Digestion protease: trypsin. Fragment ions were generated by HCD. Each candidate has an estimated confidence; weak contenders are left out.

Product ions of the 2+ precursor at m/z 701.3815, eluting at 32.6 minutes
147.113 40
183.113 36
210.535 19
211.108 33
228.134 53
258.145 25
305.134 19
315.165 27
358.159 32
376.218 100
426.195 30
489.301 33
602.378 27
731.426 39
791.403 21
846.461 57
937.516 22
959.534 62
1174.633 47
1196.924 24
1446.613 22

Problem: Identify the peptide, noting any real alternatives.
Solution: LNSQLDELITQK
Match confidence: 0.99

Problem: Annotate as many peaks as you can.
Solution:
- y3+, 376.218
- y8+, 959.534
- y7+, 846.461
- b2+, 228.134
- y10+, 1174.633
- y1+, 147.113
- y6+, 731.426
- y4+, 489.301
- b2-NH3+, 211.108
- int LDE, 358.159
- b4-NH3+, 426.195
- y5+, 602.378
- b3+, 315.165
- y2-NH3+, 258.145

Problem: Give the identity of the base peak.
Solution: m/z 376.218 corresponds to y3+, i.e. the last 3 residues (TQK), charge 1+.